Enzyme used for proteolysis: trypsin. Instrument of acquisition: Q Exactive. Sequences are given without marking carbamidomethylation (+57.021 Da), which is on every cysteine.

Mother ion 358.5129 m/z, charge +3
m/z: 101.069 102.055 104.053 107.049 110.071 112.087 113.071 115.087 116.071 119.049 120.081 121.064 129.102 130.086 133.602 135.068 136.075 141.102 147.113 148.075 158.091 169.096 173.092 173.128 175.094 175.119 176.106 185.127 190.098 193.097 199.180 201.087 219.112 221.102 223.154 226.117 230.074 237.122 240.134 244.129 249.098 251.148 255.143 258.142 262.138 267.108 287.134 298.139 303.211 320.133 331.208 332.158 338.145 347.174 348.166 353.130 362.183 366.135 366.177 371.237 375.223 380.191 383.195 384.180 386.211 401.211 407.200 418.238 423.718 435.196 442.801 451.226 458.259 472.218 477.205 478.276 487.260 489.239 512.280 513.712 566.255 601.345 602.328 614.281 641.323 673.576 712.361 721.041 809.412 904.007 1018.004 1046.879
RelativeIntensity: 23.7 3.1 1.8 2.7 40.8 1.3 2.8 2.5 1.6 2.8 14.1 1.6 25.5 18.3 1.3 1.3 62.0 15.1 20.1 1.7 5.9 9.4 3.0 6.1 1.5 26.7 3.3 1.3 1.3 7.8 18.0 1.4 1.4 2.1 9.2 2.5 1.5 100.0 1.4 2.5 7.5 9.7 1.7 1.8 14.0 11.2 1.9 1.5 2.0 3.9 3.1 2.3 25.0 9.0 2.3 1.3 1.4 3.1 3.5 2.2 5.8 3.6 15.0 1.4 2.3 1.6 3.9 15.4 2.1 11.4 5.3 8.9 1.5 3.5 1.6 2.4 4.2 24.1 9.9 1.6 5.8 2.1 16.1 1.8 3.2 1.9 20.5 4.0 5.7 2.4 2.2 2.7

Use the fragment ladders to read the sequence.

For the precursor at m/z 358.5129 in charge state 3+, the neutral mass is 1072.517 Da.

y ions, from the C-terminus, starting at water plus a proton (19.018):
y1 147.113: +128.095 = K
y2 262.138: +115.025 = D
y3 375.223: +113.085 = L/I
y4 512.280: +137.057 = H
y5 641.323: +129.043 = E
y6 712.361: +71.038 = A
y7 809.412: +97.051 = P
From the last y ion to the whole peptide (MH+): 264.11 = perhaps T + Y (order unknown)

Sequence with mass gaps: <264.11>PAEHLDK. L is written for L/I.

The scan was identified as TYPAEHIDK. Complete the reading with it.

264.11: TY, 264.111 by calculation
The whole peptide comes to 1072.519 Da, against 1072.517 measured.

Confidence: 0.99
Fragment annotation: 147.11 [y1]; 262.14 [y2]; 375.22 [y3]; 512.28 [y4]; 641.32 [y5]; 712.36 [y6]; 809.41 [y7]; 129.10 [y1-18]; 130.09 [y1-17]; 244.13 [y2-18]; 348.17 [y6-17(2+)]; 237.12 [a2]; 141.10 [int(PA-28)]; 169.10 [int(PA)]; 173.09 [int(AE-28)]; 201.09 [int(AE)]; 223.15 [int(HI-28)]; 249.10 [int(EH-18)]; 251.15 [int(HI)]; 267.11 [int(EH)]; 298.14 [int(PAE)]; 320.13 [int(AEH-18)]; 332.16 [int(YPA)]; 338.15 [int(AEH)]; 362.18 [int(EHI-18)]; 366.18 [int(HID)]; 380.19 [int(EHI)]; 435.20 [int(PAEH)]; 451.23 [int(AEHI)]; 102.06 [immonium E]; 110.07 [immonium H]; 136.08 [immonium Y]